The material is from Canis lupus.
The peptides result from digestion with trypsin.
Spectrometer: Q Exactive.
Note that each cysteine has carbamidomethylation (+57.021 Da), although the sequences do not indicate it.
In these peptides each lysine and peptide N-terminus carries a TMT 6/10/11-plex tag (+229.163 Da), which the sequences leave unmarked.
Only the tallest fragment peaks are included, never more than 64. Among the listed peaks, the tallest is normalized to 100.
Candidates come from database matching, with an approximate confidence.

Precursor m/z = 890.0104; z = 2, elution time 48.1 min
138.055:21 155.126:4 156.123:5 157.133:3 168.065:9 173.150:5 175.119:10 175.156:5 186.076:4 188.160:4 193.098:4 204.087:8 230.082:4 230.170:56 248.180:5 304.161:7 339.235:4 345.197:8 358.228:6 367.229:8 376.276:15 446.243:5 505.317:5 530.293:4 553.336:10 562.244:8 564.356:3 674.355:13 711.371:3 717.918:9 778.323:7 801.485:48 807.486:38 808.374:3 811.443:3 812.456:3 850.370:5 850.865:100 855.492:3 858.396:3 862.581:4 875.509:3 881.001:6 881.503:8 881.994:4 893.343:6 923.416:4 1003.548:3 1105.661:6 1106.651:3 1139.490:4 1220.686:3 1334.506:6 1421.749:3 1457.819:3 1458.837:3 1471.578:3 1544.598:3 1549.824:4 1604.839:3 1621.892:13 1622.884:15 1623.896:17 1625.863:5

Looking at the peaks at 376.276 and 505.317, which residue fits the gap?
The gap is 129.041, which matches glutamate (E), residue mass 129.043.

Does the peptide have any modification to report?
Modifications to report: none.

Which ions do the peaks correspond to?
y1 (376.276) | y2 (505.317) | y3 (862.581) | y5 (1105.661) | y5++ (553.336) | y6 (1220.686) | y8++ (717.918) | b1 (345.197) | b2 (446.243) | b4 (674.355) | parent-H2O++ (881.001) | parent-NH3++ (881.503) | intact tag (230.170)

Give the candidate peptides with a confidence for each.
DTLDNEKEK (secure, 99%)

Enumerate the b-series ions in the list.
b1, b2 and b4.

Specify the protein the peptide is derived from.
Ceruloplasmin (CP, A0A8C0S5L9), residues 203 to 211; number of other genes with the same peptide: 1.